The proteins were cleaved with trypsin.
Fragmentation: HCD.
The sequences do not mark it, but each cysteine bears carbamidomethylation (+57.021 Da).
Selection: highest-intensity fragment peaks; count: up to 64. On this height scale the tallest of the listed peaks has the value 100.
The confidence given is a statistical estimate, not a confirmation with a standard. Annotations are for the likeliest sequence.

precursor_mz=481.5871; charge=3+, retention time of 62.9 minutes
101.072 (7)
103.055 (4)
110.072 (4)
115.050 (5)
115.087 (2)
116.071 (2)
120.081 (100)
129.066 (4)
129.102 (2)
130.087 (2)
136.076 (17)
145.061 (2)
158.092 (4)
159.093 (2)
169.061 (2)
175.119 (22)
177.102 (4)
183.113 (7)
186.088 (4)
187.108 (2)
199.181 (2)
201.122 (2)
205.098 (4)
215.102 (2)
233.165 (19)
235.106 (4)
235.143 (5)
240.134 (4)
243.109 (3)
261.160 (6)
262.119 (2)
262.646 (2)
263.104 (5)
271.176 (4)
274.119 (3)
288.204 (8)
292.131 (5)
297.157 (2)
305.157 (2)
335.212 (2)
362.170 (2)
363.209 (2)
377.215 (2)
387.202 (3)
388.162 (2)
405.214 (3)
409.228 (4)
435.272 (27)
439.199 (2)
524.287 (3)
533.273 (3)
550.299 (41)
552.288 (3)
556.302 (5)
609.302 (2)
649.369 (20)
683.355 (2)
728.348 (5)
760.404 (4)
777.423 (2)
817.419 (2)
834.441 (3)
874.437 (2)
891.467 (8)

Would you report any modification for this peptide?
No, there is none to report.

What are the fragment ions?
immonium Q 101.072; GG internal 115.050; immonium F 120.081; SG internal 145.061; y1-NH3 158.092; y1 175.119; GF-CO internal 177.102; LS-H2O internal 183.113; GQ internal 186.088; VD-CO internal 187.108; LS internal 201.122; GF internal 205.098; VD internal 215.102; a2 233.165; DF-CO internal 235.106; GGQ internal 243.109; b2 261.160; GFG internal 262.119; DF internal 263.104; y2-NH3 271.176; SGF-H2O internal 274.119; y2 288.204; SGF internal 292.131; VDF internal 362.170; b4-H2O 387.202; b4 405.214; y3 435.272; a5 524.287; y4-NH3 533.273; y4 550.299; b5 552.288; b6 609.302; y5 649.369; y6-NH3 760.404; y6 777.423; y7-NH3 817.419; y7 834.441; y8-NH3 874.437; y8 891.467

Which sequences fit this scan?
FLSGFGGQVDFIR - high, 99%

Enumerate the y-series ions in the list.
y1, y2, y3, y4, y5, y6, y7 and y8.

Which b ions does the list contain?
b2, b4, b5 and b6.